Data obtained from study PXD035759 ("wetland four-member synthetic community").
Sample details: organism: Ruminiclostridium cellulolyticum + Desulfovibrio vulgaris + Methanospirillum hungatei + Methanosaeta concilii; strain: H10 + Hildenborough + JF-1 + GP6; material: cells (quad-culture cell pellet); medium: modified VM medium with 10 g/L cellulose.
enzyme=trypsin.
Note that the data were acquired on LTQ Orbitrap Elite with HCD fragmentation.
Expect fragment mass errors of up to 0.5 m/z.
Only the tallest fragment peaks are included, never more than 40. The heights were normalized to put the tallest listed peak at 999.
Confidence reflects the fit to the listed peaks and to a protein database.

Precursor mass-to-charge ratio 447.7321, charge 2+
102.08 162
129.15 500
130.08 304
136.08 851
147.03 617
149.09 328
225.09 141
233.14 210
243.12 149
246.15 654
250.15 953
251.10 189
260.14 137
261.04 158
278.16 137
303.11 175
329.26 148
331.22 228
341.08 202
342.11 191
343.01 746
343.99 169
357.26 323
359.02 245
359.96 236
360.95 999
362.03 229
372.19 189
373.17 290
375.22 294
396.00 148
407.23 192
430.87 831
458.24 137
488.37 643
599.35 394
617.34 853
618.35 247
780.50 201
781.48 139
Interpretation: NYEIEVK
Probability correct: 99%
PTMs: none
Precursor mass error: +0.2 ppm
Matched intensity: 46%
Neutral mass: 893.450 Da
Peak identities:
250.15	a2
617.34	y5
136.08	Y immonium
246.15	y2
488.37	y4
147.03	y1
129.15	y1-H2O
375.22	y3
618.35	y5 iso1
780.50	y6
407.23	b3
261.04	b2-NH3
278.16	b2
260.14	b2-H2O